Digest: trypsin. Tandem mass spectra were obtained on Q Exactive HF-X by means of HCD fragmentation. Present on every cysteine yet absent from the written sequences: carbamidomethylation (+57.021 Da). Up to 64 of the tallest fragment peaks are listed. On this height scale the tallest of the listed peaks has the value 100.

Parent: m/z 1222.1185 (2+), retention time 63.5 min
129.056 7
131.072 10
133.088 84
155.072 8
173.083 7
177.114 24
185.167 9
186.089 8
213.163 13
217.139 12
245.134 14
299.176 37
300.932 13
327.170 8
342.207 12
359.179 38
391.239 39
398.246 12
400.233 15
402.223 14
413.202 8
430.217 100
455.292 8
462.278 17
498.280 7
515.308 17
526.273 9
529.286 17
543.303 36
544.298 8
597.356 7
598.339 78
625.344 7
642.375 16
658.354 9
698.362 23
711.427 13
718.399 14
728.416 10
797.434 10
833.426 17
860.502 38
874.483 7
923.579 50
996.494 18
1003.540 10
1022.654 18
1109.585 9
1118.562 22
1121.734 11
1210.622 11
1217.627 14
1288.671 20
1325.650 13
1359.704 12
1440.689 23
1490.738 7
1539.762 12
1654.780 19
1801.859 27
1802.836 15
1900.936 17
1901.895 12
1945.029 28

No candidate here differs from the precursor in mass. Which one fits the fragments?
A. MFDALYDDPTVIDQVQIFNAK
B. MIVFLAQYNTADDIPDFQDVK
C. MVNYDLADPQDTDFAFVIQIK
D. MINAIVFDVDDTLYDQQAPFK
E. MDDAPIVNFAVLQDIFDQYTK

D

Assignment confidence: firm, 99%
Fragment ions:
m/z 217.14: a2
m/z 245.13: b2
m/z 299.18: INA internal
m/z 359.18: b3
m/z 391.24: y3
m/z 398.25: NAIV internal
m/z 402.22: a4
m/z 430.22: b4
m/z 462.28: y4
m/z 515.31: a5
m/z 526.27: b5-NH3
m/z 543.30: b5
m/z 625.34: b6-NH3
m/z 642.38: b6
m/z 718.40: y6
m/z 833.43: y7
m/z 996.49: y8
m/z 1003.54: b9
m/z 1109.59: y9
m/z 1118.56: b10
m/z 1210.62: y10
m/z 1325.65: y11
m/z 1440.69: y12
m/z 1539.76: y13
m/z 1654.78: y14
m/z 1801.86: y15
m/z 1900.94: y16